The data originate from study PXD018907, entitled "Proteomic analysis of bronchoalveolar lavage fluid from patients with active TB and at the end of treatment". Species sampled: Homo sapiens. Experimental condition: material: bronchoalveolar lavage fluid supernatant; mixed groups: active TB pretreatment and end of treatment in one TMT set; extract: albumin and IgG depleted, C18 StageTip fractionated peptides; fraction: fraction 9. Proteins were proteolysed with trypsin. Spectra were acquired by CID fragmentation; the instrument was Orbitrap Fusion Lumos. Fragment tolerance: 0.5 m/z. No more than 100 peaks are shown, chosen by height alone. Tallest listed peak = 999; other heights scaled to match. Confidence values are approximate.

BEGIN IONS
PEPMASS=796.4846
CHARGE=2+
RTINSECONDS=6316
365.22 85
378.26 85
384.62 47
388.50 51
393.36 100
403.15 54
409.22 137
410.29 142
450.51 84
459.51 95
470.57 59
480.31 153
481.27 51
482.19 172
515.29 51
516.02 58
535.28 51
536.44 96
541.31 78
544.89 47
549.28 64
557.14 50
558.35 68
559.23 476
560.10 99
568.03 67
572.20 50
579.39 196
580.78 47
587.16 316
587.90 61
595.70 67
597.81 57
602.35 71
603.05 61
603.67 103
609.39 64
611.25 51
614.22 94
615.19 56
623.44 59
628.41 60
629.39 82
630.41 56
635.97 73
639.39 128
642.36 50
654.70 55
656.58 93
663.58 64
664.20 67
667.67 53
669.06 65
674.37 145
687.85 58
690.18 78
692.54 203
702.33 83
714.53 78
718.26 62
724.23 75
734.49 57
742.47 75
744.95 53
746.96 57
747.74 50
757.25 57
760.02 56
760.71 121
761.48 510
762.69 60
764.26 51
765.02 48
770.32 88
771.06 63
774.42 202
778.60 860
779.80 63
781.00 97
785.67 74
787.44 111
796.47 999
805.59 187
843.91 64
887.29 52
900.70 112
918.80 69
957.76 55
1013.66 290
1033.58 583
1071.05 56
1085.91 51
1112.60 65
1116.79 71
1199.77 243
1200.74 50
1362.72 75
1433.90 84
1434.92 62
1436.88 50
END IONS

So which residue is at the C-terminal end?
Residue: arginine (R).

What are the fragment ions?
559.23 (y5), 1013.66 (y9), 1112.60 (y10 +V), 1199.77 (y11 +S), 393.36 (b1 +[TMT6plex]-Y), 480.31 (b2 +S), 579.39 (b3 +V), 692.54 (b4 +I), 805.59 (b5 +L), 918.80 (b6 +L), 1033.58 (b7 +D), 541.31 (y5-18), 1116.79 (b8-18), 365.22 (a1), 674.37 (y6 or b4-18), 900.70 (y8 or b6-18), 481.27 (b2 isotope), 560.10 (y5 isotope), 1200.74 (y11 isotope)

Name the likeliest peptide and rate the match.
[TMT6plex]-YSVILLDTLLGR
Estimated confidence: very strong